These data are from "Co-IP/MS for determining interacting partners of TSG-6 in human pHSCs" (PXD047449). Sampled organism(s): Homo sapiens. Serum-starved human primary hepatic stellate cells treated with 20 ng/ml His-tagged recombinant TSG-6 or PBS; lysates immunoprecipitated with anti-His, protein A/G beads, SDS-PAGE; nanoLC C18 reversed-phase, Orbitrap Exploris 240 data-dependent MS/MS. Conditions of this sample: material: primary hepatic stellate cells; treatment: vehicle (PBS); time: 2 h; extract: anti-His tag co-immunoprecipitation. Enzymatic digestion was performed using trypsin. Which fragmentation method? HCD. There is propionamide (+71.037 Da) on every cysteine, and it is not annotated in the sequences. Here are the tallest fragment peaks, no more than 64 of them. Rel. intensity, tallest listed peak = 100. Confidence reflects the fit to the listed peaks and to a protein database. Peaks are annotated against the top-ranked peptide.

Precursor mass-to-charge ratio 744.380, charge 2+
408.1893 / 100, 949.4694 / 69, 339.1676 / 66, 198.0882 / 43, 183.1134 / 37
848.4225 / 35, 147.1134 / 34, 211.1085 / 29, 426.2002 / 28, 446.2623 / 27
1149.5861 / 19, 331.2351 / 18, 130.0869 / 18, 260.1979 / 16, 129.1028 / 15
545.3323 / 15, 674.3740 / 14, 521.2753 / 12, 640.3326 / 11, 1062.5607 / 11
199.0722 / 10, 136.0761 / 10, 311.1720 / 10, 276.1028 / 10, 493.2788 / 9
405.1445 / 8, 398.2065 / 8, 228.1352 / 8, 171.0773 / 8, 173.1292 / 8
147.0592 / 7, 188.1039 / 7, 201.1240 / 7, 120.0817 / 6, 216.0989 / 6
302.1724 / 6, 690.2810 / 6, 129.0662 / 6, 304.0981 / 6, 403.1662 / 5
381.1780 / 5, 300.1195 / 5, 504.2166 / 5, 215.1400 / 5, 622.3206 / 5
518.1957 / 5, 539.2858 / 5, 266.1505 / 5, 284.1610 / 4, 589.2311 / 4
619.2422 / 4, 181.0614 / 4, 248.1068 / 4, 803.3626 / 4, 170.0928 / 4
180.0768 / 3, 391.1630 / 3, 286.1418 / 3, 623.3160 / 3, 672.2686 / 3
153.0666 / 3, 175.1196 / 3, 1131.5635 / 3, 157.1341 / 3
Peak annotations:
147.1134: y1 +K
260.1979: y2 +L
331.2351: y3 +A
446.2623: y4 +D
545.3323: y5 +V
674.3740: y6 +E
848.4225: y7 +C
949.4694: y8 +T
1062.5607: y9 +L
1149.5861: y10 +S
211.1085: b2 +[Gln->pyro-Glu]-QV
339.1676: b3 +Q
426.2002: b4 +S
539.2858: b5 +L
640.3326: b6 +T
129.1028: y1-H2O
130.0869: y1-NH3
408.1893: b4-H2O
521.2753: b5-H2O
622.3206: b6-H2O
183.1134: a2
311.1720: a3
398.2065: a4
173.1292: internal-SL-CO
188.1039: internal-QS-CO
198.0882: internal-QS-H2O
201.1240: internal-SL
215.1400: internal-LT
216.0989: internal-QS
228.1352: internal-VQ
248.1068: internal-TC-CO
276.1028: internal-TC
284.1610: internal-SLT-H2O
286.1418: internal-VDA
302.1724: internal-SLT
304.0981: internal-CE
403.1662: internal-CEV
405.1445: internal-TCE
504.2166: internal-TCEV
518.1957: internal-CEVD
Peptide matches: {"[Gln->pyro-Glu]-QVQSLTCEVDALK": "99%"}
Mods: cyclisation to pyroglutamate on the N-terminus
Calculated mass: 1486.7337 Da
Backbone bonds with an ion: 11 of 12
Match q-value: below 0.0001
Protein: Vimentin (VIM, P08670)
Position in protein: 322-334
Species: Homo sapiens